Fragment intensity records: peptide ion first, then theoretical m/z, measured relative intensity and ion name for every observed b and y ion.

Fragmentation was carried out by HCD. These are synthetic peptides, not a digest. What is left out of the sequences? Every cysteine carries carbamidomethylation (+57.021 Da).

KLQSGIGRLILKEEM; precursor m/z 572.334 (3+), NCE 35
370.245, 999 [b3]
150.058, 908 [y1]
737.408, 412 [y13 2+]
590.382, 337 [b11 2+]
793.950, 330 [y14 2+]
242.186, 325 [b2]
533.840, 268 [b10 2+]
673.379, 222 [y12 2+]
536.238, 167 [y4]
718.951, 147 [b13 2+]
654.430, 138 [b12 2+]
649.323, 115 [y5]
1066.673, 103 [b10]
279.101, 78 [y2]
629.863, 74 [y11 2+]
420.756, 71 [b8 2+]
783.472, 71 [b14 2+]
544.810, 70 [y9 2+]
1179.757, 68 [b11]
408.144, 56 [y3]
477.298, 44 [b9 2+]
627.382, 40 [b6]
684.404, 37 [b7]
601.352, 33 [y10 2+]
457.277, 26 [b4]
514.298, 24 [b5]
438.249, 23 [y7 2+]

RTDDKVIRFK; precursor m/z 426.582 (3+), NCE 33
147.113, 999 [y1]
563.366, 848 [y4]
488.210, 713 [b4]
662.435, 678 [y5]
373.183, 631 [b3]
616.305, 319 [b5]
450.282, 209 [y3]
358.190, 90 [b6 2+]
294.181, 76 [y2]
453.282, 71 [y7 2+]
566.317, 60 [b9 2+]
715.373, 55 [b6]

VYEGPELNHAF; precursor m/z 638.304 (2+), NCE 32
166.086, 999 [y1]
884.426, 819 [y8]
263.139, 736 [b2]
1013.469, 563 [y9]
374.182, 463 [y3]
827.405, 341 [y7]
601.309, 316 [y5]
488.225, 245 [y4]
1176.532, 166 [y10]
414.206, 112 [y7 2+]
507.238, 99 [y9 2+]
237.123, 80 [y2]
730.352, 78 [y6]
392.182, 73 [b3]

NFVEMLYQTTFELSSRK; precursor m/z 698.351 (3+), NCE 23
916.467, 999 [y15 2+]
866.932, 755 [y14 2+]
262.119, 458 [b2]
361.187, 292 [b3]
802.411, 236 [y13 2+]
680.349, 176 [y11 2+]
736.891, 153 [y12 2+]
490.230, 51 [b4]
598.817, 30 [y10 2+]
621.270, 21 [b5]
734.354, 17 [b6]
534.788, 16 [y9 2+]
990.001, 16 [y16 2+]
1068.568, 12 [y9]
477.278, 11 [y4]
866.473, 10 [y7]
719.405, 8 [y6]
967.521, 7 [y8]
147.113, 7 [y1]
1359.690, 4 [y11]
1196.627, 4 [y10]
390.246, 3 [y3]
484.264, 3 [y8 2+]

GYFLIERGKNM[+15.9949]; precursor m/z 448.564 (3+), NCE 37
863.440, 999 [y7]
166.053, 991 [y1]
488.766, 945 [y8 2+]
432.224, 863 [y7 2+]
750.356, 718 [y6]
221.092, 511 [b2]
280.096, 379 [y2]
562.300, 323 [y9 2+]
976.524, 232 [y8]
621.314, 178 [y5]
465.213, 150 [y4]
375.682, 118 [y6 2+]
368.160, 97 [b3]
311.160, 46 [y5 2+]
440.240, 42 [b7 2+]
408.191, 39 [y3]

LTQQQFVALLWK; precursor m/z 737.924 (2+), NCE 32
333.192, 999 [y2]
630.397, 743 [y5]
876.534, 553 [y7]
446.276, 528 [y3]
729.466, 422 [y6]
1004.593, 380 [y8]
559.360, 376 [y4]
147.113, 316 [y1]
1132.651, 305 [y9]
215.139, 225 [b2]
471.256, 123 [b4]
343.198, 90 [b3]
1260.710, 85 [y10]
599.315, 69 [b5]
916.489, 45 [b8]
746.383, 35 [b6]
1029.573, 24 [b9]
630.859, 24 [y10 2+]
1361.758, 22 [y11]
566.829, 20 [y9 2+]
845.452, 17 [b7]
502.800, 12 [y8 2+]
681.382, 11 [y11 2+]
438.771, 7 [y7 2+]